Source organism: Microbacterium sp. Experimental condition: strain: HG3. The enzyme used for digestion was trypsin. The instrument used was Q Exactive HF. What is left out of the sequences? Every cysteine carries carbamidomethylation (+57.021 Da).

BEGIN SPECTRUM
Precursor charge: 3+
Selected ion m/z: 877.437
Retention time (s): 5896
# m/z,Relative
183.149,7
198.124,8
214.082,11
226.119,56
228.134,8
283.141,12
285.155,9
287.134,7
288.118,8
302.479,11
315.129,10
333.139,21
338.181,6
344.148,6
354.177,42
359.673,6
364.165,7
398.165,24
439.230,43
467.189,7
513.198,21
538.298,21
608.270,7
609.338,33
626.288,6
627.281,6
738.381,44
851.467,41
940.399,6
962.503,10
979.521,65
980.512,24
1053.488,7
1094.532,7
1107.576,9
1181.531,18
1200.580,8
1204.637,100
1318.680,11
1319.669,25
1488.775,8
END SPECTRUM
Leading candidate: SSGTPGQDDLLAGLNPQQLEAVTYR [almost certain]
Modifications: none; Calculated mass: 2629.2984 Da; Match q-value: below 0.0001
Assignments: PQ-CO internal at 198.124; b3-H2O at 214.082; PQ internal at 226.119; LN internal at 228.134; PGQ internal at 283.141; GLN internal at 285.155; b4-H2O at 315.129; b4 at 333.139; y2 at 338.181; DDL internal at 344.148; PQQ internal at 354.177; PGQD internal at 398.165; y3 at 439.230; PGQDD internal at 513.198; y4 at 538.298; y5 at 609.338; y6 at 738.381; y7 at 851.467; b10-H2O at 940.399; y8-NH3 at 962.503; y8 at 979.521; b11-H2O at 1053.488; y9 at 1107.576; b13-H2O at 1181.531; y10 at 1204.637; y11 at 1318.680; y13 at 1488.775